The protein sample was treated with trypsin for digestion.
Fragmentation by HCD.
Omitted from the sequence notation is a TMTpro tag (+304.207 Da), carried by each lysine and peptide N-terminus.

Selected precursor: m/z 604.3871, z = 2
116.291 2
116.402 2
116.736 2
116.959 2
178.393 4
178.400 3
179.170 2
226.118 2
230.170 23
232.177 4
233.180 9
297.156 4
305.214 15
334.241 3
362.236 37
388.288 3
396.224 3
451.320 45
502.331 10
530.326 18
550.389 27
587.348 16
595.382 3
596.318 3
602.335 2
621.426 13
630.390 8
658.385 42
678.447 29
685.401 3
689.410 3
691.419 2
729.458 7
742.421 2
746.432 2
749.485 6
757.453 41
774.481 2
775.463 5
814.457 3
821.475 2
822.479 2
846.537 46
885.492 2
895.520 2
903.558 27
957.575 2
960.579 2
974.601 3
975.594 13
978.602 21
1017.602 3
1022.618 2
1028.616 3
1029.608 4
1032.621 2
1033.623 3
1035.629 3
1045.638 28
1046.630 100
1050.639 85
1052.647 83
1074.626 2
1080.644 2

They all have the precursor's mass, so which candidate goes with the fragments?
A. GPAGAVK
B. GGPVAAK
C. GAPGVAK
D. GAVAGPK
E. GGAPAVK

It is A, GPAGAVK. Matches among the b and y ions: 11 for A, 4 for B, 8 for C, 4 for D and 8 for E.

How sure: 99%
Fragment matches:
451.320  y1
550.389  y2
621.426  y3
678.447  y4
749.485  y5
846.537  y6
362.236  b1
530.326  b3
587.348  b4
658.385  b5
757.453  b6
334.241  a1
502.331  a3
630.390  a5
729.458  a6
595.382  parent-H2O^2
226.118  internal PAG
297.156  internal PAGA
396.224  internal PAGAV
305.214  tag ion